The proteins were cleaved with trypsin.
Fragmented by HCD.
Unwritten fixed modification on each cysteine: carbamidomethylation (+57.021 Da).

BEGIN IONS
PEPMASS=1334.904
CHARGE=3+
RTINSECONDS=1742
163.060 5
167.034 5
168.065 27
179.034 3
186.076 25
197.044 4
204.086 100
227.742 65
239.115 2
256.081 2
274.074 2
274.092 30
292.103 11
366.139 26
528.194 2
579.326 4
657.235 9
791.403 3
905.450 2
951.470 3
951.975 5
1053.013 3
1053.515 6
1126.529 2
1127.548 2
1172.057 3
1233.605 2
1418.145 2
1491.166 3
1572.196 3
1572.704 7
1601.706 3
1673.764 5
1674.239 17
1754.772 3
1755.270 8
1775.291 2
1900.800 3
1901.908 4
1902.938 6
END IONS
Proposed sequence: THNLTNLNPDLQYR with an N-glycan of about 2304 Da, composition not settled (probable, 90%)
Observed mass: 4001.690 Da
Peak identities: 168.07 -> oxonium HexNAc-2H2O | 186.08 -> oxonium HexNAc-H2O | 204.09 -> oxonium HexNAc | 239.12 -> b2 | 274.09 -> oxonium NeuAc-H2O | 292.10 -> oxonium NeuAc | 366.14 -> oxonium HexHexNAc | 528.19 -> oxonium Hex2HexNAc | 579.33 -> y4 | 657.24 -> oxonium HexHexNAcNeuAc | 791.40 -> y6 | 905.45 -> y7 | 951.47 -> Y1 2+ | 951.98 -> Y1 2+ isotope | 1053.01 -> Y2 2+ | 1053.52 -> Y2 2+ isotope